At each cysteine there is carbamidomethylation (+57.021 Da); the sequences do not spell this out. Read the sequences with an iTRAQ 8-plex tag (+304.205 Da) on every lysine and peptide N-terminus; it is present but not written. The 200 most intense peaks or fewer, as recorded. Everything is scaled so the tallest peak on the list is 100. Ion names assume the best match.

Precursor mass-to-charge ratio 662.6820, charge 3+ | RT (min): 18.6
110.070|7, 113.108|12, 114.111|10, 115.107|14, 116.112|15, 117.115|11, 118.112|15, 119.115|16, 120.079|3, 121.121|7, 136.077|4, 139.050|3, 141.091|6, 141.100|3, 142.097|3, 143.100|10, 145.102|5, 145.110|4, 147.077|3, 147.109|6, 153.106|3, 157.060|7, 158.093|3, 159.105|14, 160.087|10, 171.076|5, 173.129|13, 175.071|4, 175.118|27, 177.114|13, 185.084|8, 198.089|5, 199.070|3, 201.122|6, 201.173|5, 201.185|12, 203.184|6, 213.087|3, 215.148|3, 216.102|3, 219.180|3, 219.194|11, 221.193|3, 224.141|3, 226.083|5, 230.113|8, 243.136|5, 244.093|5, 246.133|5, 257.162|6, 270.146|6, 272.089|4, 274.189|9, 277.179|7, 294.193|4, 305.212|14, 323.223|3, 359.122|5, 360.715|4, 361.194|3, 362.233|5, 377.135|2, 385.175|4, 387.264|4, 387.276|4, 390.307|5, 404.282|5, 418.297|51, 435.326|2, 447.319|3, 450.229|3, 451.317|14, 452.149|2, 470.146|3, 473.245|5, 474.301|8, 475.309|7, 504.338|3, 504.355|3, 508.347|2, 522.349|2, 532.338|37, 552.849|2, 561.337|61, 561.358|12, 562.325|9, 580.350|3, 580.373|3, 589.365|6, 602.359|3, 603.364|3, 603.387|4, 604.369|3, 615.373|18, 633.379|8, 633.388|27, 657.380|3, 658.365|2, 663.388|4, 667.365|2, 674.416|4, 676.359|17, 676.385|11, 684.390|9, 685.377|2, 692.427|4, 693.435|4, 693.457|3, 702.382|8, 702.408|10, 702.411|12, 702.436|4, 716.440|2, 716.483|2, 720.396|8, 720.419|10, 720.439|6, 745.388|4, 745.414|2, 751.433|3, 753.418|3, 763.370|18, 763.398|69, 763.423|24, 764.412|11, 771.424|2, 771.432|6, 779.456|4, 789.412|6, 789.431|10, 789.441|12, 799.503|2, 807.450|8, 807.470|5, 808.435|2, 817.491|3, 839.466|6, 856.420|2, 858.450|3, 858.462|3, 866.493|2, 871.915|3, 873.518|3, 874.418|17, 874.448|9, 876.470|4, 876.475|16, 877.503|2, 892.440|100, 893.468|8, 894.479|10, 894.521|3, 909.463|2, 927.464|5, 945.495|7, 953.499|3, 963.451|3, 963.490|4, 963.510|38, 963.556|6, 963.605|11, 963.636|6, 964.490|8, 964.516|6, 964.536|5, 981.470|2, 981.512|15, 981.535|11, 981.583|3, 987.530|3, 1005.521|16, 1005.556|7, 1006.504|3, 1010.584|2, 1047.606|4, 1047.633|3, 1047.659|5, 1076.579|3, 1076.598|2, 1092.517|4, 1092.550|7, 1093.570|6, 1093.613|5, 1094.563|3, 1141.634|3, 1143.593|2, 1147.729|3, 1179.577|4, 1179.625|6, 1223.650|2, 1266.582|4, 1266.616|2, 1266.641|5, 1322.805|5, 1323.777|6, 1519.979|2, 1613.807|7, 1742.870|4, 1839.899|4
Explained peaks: y8 = 892.440; y7 = 763.398; y5 = 561.337; b1 = 418.297; b7-18 = 963.510; b2 = 532.338; y1 = 175.118; b3 = 633.388; b3-18 = 615.373; y8-18 = 874.418; y6 = 676.359; y9 = 1005.521; tag reporter = 119.115; b6-18 = 876.475; b7 = 981.512; tag reporter = 118.112; tag reporter = 116.112; cleaved tag = 305.212; tag reporter = 115.107; internal-SL-28 = 173.129; b5-18 = 789.441; tag reporter = 113.108; tag reporter = 117.115; b4-18 = 702.408; b4 = 720.419; b6 = 894.479; tag reporter = 114.111; y2 = 274.189; y4 = 474.301; b5 = 807.450; b7-17 = 964.490; internal-SS-18 = 157.060; y10 = 1092.550; tag reporter = 121.121; y2-17 = 257.162; internal-SL = 201.122; internal-LE = 243.136; y12 = 1266.641; a1 = 390.307; y11 = 1179.577; y3 = 387.276; internal-SS = 175.071; y7-18 = 745.388; a5 = 779.456; a4 = 692.427; y1-17 = 158.093; internal-SS-28 = 147.077; a2 = 504.338; y6-18 = 658.365; a6 = 866.493; b9 = 1223.650; b8-18 = 1076.598
Likeliest peptide: LNTSSSSLESDSSLVR
Assignment confidence: 99%
Molecular formula: C74[13C]7H140N23[15N]O33 | Precursor error: +1.1 ppm | Cleavages seen: 15 of 15 | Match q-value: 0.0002 | Protein: GS catalytic domain-containing protein (Ahy_A02g005534, A0A445E722) | Taxon: Arachis hypogaea | Precursor neutral mass: 1985.024 Da

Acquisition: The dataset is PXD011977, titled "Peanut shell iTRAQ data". Origin (species): Arachis hypogaea. Sample details: run type: fraction series; material: shell; extract: high-pH reversed-phase peptide fraction; itraq channels: mixed treatment conditions. The protease used was trypsin. Instrument | TripleTOF 5600.